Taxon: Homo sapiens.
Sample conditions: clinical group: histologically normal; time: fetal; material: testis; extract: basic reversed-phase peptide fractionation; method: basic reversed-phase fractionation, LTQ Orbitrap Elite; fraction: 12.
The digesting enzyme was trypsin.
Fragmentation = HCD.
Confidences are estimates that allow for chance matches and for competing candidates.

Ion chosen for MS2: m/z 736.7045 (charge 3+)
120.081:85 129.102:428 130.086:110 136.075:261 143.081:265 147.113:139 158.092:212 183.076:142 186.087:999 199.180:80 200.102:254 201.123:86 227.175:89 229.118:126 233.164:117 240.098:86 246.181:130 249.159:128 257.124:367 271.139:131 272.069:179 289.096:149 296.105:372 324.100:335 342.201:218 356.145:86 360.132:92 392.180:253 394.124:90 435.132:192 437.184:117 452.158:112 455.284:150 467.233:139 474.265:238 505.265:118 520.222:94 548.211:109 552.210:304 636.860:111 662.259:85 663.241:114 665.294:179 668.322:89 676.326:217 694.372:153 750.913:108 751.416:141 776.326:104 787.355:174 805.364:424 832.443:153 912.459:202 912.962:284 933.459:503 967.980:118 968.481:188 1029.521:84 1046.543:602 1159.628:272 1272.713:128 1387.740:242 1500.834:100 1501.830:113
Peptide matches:
#1 (+43.01)-AAAQC(+57.02)YIDLIIKESDNNVK (99%)
Modifications: carbamylation on the N-terminus and carbamidomethylation on C5; Formula: C94H154N26O33S; Monoisotopic mass: 2207.0892 Da; Error: +1.1 ppm; Intensity explained: 85%; Neutral mass: 2207.092 Da; Order not shown by the fragments: A1-A2, S14-D15
Annotated peaks:
120.081 85 n/a
129.102 428 y1-H2O
130.086 110 y1-NH3
136.075 261 imm. Y
143.081 265 int(AA)
147.113 139 y1
158.092 212 a2
183.076 142 n/a
186.087 999 b2
199.180 80 int(LI-CO)
200.102 254 int(AQ)
201.123 86 int(ID-CO)
227.175 89 int(LI)
229.118 126 int(ID)
233.164 117 n/a
240.098 86 n/a
246.181 130 y2
249.159 128 n/a
257.124 367 b3
271.139 131 int(AAQ)
272.069 179 n/a
289.096 149 int(QC(+57.02))
296.105 372 int(C(+57.02)Y-CO)
324.100 335 int(C(+57.02)Y)
342.201 218 int(IDL)
356.145 86 n/a
360.132 92 int(AQC(+57.02))
392.180 253 int(YID)
394.124 90 n/a
435.132 192 n/a
437.184 117 int(C(+57.02)YI)
452.158 112 int(QC(+57.02)Y)
455.284 150 int(IDLI)
467.233 139 y8^2+
474.265 238 y4
505.265 118 int(YIDL)
520.222 94 n/a
548.211 109 n/a
552.210 304 int(C(+57.02)YID)
636.860 111 y11^2+
662.259 85 n/a
663.241 114 n/a
665.294 179 n/a
668.322 89 n/a
676.326 217 y6
694.372 153 y12^2+
750.913 108 y13^2+
751.416 141 y13^2+ M+1
776.326 104 n/a
787.355 174 y7-H2O
805.364 424 y7
832.443 153 y14^2+
912.459 202 y15^2+
912.962 284 y15^2+ M+1
933.459 503 y8
967.980 118 y16-NH3^2+
968.481 188 y16-NH3^2+ M+1
1029.521 84 y9-NH3
1046.543 602 y9
1159.628 272 y10
1272.713 128 y11
1387.740 242 y12
1500.834 100 y13
1501.830 113 y13 M+1